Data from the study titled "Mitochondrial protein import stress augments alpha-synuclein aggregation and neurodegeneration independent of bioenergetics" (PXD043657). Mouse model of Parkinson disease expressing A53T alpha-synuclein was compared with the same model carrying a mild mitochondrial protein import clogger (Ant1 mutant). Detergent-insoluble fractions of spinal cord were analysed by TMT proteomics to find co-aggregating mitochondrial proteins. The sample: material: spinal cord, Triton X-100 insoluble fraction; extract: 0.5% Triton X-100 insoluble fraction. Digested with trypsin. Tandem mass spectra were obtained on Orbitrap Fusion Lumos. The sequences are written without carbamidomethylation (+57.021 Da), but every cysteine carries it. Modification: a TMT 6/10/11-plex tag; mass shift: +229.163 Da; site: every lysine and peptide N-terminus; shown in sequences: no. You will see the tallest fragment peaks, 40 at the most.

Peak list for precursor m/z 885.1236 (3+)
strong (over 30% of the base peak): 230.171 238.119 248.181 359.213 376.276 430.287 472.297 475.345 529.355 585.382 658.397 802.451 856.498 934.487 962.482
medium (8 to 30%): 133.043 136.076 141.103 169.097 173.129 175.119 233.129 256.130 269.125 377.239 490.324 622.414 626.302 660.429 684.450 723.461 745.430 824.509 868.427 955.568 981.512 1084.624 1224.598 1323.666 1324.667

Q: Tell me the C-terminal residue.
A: That is arginine (R).

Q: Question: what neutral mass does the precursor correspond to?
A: 2652.349 Da, calculated as (m/z − 1.00728) × 3.

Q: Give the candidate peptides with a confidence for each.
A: SLVESGCPASIVNELIENAHER
Assignment confidence: 99%

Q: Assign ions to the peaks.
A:
imm. C(cam) 133.043
y1 175.119
tag ion 230.171
int(PAS-H2O) 238.119
int(PAS) 256.130
b2 430.287
b3 529.355
y5 626.302
b4 658.397
b5 745.430
b6 802.451
y7 868.427
a7 934.487
b7 962.482
y8 981.512
y10 1224.598
y11 1323.666
y11 13C 1324.667
Probably co-isolated: EILVGDVGQTVDDPYTTFVK, 3+, precursor 885.49. Ions: y1 376.276, b2 472.297, y2 475.345, b3 585.382, y3 622.414, b4 684.450, y4 723.461, y5 824.509, b6 856.498, b7 955.568, y7 1084.624